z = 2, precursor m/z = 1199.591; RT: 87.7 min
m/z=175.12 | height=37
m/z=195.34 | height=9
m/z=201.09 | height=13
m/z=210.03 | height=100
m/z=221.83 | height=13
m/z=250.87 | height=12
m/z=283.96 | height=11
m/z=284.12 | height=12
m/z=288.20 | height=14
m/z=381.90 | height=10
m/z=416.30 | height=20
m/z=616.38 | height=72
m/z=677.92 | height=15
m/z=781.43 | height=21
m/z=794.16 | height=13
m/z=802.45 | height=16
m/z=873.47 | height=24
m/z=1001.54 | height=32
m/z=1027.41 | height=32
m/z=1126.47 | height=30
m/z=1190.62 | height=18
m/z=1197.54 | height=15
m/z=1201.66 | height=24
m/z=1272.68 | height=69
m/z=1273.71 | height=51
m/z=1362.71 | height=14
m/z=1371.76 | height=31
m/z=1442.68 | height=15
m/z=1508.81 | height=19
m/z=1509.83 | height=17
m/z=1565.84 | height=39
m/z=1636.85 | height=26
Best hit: EMAETAEAGHVASLQAADAEKLR
Confidence: 99%
Modified residues: none
Formula: C99H164N30O37S
Monoisotopic mass: 2397.1594 Da
Share of listed intensity explained: 61%
Backbone bonds with an ion: 13 of 22
Source protein: Uncharacterized protein (LtaPh_2209500, A0A640KGX4)
Stretches of unproven order: E1-E7, S13-L14, A17-D18, A19-E20
Labelled peaks: 175.12: y1, 201.09: internal-AE, 288.20: y2, 416.30: y3, 616.38: y5, 802.45: y7, 873.47: y8, 1001.54: y9, 1027.41: b10, 1126.47: b11, 1197.54: b12, 1201.66: y11, 1272.68: y12, 1371.76: y13, 1508.81: y14, 1565.84: y15, 1636.85: y16

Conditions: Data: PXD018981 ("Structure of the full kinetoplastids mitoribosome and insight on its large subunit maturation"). The study's record names Leishmania tarentolae and Trypanosoma cruzi cruzi. Digestion: trypsin. Acquired on Q Exactive with HCD.